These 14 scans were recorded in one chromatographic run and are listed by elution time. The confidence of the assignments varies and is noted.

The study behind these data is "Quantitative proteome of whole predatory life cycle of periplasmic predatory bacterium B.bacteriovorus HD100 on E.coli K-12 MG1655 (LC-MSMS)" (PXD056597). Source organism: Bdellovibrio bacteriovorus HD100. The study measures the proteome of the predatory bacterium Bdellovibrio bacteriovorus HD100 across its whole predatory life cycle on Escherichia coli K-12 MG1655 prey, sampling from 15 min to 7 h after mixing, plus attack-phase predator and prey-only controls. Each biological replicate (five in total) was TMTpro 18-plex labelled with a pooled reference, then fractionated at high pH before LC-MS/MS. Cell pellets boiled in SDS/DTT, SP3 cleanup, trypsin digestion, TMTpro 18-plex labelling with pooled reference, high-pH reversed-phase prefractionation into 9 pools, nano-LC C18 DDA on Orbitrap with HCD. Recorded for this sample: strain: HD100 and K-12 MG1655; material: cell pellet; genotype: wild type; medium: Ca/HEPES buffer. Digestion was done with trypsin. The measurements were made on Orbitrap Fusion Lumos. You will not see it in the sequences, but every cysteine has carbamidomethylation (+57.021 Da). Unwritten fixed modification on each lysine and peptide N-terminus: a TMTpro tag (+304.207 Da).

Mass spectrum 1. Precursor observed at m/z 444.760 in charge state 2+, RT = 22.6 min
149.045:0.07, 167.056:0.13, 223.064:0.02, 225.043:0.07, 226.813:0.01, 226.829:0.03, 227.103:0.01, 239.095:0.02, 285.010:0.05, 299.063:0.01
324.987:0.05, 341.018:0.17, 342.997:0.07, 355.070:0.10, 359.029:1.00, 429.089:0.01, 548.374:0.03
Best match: none found

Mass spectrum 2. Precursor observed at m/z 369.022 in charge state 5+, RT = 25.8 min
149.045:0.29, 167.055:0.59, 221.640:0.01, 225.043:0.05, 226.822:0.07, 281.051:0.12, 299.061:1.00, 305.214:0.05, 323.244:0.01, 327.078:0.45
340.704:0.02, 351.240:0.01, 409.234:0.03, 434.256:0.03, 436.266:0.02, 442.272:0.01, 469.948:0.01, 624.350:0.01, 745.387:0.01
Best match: none found

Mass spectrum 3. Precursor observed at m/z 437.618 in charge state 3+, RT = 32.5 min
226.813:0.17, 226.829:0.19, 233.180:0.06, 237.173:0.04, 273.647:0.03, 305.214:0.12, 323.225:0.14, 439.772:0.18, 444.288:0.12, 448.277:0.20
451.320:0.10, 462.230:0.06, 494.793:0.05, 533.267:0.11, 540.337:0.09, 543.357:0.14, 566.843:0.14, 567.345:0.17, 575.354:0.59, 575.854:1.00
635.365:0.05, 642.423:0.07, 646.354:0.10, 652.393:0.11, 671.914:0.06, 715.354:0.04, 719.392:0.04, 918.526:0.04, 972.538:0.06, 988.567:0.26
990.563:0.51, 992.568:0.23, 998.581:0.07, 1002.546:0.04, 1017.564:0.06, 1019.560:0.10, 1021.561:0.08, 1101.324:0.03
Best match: no confident match

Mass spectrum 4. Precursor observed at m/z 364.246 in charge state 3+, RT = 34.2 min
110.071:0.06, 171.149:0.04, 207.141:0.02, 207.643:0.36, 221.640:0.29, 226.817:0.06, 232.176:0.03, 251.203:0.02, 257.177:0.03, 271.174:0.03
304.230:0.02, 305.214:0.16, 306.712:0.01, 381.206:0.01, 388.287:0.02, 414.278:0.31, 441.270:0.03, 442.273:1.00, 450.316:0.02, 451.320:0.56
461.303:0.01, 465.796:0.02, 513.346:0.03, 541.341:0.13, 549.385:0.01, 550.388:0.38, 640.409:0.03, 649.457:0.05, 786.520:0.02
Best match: unidentified

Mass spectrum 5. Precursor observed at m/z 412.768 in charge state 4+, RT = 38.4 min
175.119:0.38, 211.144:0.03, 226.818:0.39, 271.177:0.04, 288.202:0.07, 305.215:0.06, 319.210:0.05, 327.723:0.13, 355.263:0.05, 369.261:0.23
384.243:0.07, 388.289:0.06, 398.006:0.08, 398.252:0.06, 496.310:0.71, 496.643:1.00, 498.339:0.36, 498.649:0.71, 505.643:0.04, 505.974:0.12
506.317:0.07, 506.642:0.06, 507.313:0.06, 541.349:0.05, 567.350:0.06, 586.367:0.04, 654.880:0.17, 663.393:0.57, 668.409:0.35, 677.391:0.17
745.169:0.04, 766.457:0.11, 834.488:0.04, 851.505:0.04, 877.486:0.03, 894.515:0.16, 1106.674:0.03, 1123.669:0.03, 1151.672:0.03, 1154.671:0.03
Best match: KQERPLLR 0.90
Elemental formula: C61[13C]14H132N18[15N]4O18; Explained intensity: 25%; Backbone bonds with an ion: 5 of 7; Source protein: Predicted metal-dependent hydrolase (Bd3303, Q6MI67)
Labelled peaks:
175.119:0.38 y1+, 211.144:0.03 unknown, 226.818:0.39 unknown, 271.177:0.04 y2-NH3+, 288.202:0.07 y2+, 305.215:0.06 cleaved tag, 319.210:0.05 y5-NH3++, 327.723:0.13 y5++, 355.263:0.05 unknown, 369.261:0.23 b1++
384.243:0.07 b4+++, 388.289:0.06 unknown, 398.006:0.08 unknown, 398.252:0.06 unknown, 496.310:0.71 unknown, 496.643:1.00 unknown, 498.339:0.36 y4+, 498.649:0.71 unknown, 505.643:0.04 unknown, 505.974:0.12 unknown
506.317:0.07 unknown, 506.642:0.06 unknown, 507.313:0.06 unknown, 541.349:0.05 unknown, 567.350:0.06 b4-NH3++, 586.367:0.04 unknown, 654.880:0.17 unknown, 663.393:0.57 unknown, 668.409:0.35 unknown, 677.391:0.17 unknown
745.169:0.04 unknown, 766.457:0.11 y6-NH3+, 834.488:0.04 unknown, 851.505:0.04 unknown, 877.486:0.03 unknown, 894.515:0.16 y7-NH3+, 1106.674:0.03 unknown, 1123.669:0.03 unknown, 1151.672:0.03 unknown, 1154.671:0.03 unknown

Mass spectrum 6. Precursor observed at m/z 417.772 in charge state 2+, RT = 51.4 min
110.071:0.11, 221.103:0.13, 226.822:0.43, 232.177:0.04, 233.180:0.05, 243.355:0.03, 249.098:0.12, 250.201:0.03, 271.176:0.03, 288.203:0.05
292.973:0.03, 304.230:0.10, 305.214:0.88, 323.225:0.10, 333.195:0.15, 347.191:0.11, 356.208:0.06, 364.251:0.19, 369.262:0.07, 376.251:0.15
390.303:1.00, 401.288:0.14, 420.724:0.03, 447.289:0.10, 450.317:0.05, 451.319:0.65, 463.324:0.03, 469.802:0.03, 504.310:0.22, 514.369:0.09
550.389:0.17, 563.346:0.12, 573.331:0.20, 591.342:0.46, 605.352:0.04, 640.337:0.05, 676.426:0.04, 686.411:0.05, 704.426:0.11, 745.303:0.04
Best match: no reliable match

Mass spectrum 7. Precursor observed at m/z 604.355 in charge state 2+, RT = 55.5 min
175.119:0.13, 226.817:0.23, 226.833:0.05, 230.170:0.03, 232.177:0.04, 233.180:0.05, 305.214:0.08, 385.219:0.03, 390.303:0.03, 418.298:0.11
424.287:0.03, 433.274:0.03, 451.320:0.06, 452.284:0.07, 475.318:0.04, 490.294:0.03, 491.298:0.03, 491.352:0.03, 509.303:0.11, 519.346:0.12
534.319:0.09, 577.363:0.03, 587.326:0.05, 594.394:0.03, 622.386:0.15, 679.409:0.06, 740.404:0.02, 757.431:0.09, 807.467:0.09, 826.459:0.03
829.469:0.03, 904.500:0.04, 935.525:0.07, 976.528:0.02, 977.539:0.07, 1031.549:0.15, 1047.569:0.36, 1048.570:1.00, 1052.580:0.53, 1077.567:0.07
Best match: unassigned

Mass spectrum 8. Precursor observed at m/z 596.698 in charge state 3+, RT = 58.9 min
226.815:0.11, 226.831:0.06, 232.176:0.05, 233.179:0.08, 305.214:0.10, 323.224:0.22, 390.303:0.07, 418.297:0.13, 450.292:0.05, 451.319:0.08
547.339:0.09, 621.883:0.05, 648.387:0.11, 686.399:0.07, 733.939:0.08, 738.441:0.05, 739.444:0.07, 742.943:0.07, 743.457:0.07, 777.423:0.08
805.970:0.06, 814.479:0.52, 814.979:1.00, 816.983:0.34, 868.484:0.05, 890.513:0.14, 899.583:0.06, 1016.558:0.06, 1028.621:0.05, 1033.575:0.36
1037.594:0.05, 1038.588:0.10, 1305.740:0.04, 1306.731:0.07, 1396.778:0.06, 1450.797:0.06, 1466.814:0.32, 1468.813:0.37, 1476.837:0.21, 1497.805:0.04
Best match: unidentified

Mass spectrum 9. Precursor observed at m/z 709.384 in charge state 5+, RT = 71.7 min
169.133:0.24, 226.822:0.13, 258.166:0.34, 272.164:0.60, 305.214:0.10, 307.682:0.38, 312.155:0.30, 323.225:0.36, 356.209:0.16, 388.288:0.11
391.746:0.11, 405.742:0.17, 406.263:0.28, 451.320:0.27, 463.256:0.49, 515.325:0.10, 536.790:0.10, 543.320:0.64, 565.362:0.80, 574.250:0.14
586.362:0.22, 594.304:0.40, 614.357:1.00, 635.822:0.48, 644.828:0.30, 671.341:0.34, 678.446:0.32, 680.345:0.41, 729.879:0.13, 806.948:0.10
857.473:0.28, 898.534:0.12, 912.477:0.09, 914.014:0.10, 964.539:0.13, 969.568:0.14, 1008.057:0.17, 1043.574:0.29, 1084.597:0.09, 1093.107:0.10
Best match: none found

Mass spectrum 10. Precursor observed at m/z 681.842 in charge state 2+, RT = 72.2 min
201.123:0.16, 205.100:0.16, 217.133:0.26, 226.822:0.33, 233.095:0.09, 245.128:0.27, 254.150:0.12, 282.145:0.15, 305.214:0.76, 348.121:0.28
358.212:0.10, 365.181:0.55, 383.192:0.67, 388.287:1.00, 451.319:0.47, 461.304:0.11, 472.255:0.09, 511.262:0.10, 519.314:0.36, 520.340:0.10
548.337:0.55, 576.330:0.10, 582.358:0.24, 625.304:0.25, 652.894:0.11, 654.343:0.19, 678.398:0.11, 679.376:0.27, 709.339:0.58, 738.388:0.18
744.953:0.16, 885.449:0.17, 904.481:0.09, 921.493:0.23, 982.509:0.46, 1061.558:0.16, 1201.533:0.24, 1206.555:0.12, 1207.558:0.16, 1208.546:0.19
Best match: no peptide assigned

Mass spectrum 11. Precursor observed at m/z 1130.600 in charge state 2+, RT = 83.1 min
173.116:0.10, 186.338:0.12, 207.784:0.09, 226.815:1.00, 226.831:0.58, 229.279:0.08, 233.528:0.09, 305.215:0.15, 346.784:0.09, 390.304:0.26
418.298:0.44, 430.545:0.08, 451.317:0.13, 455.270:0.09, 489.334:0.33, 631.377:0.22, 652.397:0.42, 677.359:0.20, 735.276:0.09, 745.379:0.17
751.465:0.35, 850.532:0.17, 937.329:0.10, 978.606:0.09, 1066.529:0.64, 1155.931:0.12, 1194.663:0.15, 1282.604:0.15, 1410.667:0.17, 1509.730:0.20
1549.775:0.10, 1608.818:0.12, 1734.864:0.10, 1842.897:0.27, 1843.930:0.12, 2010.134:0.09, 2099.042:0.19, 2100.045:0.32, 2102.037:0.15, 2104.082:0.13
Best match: no reliable match

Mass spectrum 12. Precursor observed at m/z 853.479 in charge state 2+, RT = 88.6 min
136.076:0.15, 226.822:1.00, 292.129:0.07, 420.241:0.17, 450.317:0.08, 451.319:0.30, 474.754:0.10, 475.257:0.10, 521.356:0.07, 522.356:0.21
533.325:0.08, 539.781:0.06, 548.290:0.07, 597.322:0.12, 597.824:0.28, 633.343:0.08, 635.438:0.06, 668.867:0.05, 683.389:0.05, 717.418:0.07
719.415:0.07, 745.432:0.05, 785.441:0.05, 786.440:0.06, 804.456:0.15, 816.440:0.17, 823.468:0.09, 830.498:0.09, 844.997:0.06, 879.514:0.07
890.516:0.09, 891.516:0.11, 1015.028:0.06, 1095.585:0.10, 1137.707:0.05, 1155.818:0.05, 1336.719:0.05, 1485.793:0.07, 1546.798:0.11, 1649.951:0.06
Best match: unassigned

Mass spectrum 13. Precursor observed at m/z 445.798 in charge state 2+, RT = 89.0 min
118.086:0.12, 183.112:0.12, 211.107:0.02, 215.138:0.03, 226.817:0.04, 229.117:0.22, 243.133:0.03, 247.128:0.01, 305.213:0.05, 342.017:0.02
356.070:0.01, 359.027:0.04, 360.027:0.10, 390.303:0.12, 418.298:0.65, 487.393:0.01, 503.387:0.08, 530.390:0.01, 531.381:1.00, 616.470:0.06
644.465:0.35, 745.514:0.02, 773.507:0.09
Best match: no reliable match

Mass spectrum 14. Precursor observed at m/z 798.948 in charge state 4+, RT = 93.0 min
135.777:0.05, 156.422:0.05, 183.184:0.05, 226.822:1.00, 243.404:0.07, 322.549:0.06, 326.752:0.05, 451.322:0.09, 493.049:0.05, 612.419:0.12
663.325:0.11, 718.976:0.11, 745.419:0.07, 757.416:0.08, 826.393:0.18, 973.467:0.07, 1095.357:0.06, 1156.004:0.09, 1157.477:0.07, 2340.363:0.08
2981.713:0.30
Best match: ENDYFQDLAQDINVVLQKK 0.90
Elemental formula: C125[13C]21H233N29[15N]6O43; Explained intensity: 24%; Backbone bonds with an ion: 6 of 18; Source protein: HAMP domain-containing protein (Bd2998, Q6MIZ6)
Labelled peaks:
135.777:0.05 unknown, 156.422:0.05 unknown, 183.184:0.05 unknown, 226.822:1.00 unknown, 243.404:0.07 unknown, 322.549:0.06 unknown, 326.752:0.05 unknown, 451.322:0.09 y1+, 493.049:0.05 unknown, 612.419:0.12 y5++
663.325:0.11 b3+, 718.976:0.11 y7++, 745.419:0.07 unknown, 757.416:0.08 unknown, 826.393:0.18 b4+, 973.467:0.07 b5+, 1095.357:0.06 unknown, 1156.004:0.09 unknown, 1157.477:0.07 unknown, 2340.363:0.08 unknown
2981.713:0.30 unknown